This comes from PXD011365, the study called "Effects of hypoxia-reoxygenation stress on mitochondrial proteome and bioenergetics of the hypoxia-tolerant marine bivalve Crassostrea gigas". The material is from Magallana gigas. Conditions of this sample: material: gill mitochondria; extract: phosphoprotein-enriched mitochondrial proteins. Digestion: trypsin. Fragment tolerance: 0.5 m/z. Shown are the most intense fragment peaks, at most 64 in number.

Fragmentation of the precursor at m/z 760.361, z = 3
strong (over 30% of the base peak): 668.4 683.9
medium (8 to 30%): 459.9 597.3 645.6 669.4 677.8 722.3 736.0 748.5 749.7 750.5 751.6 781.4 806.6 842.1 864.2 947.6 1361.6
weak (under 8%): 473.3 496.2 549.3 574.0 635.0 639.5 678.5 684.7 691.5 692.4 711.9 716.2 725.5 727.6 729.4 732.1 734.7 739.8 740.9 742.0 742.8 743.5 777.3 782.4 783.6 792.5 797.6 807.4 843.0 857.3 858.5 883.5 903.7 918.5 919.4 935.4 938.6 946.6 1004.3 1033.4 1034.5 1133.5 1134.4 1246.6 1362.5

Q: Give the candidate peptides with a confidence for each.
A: DDDRNIQFELDHLATFSSR
Probability: 0.99

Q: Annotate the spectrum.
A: 459.9 y8^2+, 496.2 y4, 574.0 y10^2+, 597.3 y5, 645.6 y16^3+, 668.4 y6, 669.4 y6 M+1, 683.9 y17^3+, 711.9 y12^2+, 722.3 y18^3+, 729.4 b6, 749.7 b12^2+, 781.4 y7, 782.4 y7 M+1, 806.6 b13^2+, 842.1 b14^2+, 857.3 b7, 918.5 y8, 919.4 y8 M+1, 1004.3 b8, 1033.4 y9, 1034.5 y9 M+1, 1133.5 b9, 1134.4 b9 M+1, 1246.6 b10, 1361.6 b11, 1362.5 b11 M+1

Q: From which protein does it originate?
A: SH3 domain-containing protein (A0A8W8NMK0), residues 58 to 76; it is shared, with other genes numbering 2.